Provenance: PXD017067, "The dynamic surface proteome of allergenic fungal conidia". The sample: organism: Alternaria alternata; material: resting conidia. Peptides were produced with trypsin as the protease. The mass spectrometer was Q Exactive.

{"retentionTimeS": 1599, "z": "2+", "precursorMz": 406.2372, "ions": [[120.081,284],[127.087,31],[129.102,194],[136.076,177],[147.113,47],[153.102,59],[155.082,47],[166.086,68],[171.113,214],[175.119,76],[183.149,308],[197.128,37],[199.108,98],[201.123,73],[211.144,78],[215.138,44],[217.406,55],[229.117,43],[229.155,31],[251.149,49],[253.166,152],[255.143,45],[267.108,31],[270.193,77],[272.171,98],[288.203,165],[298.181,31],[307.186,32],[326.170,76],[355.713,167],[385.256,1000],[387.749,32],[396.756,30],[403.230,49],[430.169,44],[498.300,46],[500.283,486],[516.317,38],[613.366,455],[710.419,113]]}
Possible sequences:
- TPLPLDR: 80%
Labelled peaks: a2 171.11 | y1 175.12 | b2 199.11 | y5-H2O²⁺ 298.18 | y5²⁺ 307.19 | int PLD 326.17 | y6²⁺ 355.71 | y3 403.23 | y4 500.28 | y5 613.37 | y6 710.42